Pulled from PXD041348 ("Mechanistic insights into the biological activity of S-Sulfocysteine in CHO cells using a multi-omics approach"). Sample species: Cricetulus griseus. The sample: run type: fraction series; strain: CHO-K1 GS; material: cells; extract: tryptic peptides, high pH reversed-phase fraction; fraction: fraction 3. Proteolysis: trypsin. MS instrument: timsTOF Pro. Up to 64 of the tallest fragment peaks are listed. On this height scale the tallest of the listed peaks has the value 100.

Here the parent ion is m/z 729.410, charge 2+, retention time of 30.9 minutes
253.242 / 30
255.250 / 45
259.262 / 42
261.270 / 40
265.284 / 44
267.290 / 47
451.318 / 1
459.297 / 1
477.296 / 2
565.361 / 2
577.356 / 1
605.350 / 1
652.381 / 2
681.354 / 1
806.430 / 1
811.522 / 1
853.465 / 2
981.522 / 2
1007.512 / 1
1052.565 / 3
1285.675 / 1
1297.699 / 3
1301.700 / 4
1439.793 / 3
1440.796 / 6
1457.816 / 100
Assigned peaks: 451.318 (y1), 565.361 (y2), 853.465 (y5), 981.522 (y6), 1052.565 (y7), 477.296 (b2), 605.350 (b3), 806.430 (b5), 1007.512 (b7), 577.356 (a3), 1457.816 (precursor)
Rank 1: [TMTpro]-TAQSNSNK[TMTpro] - 90%
Chemical formula: C48[13C]14H106N14[15N]4O21
Calculated mass: 1456.8131 Da
Explained intensity: 30%
Bond coverage: 6 of 7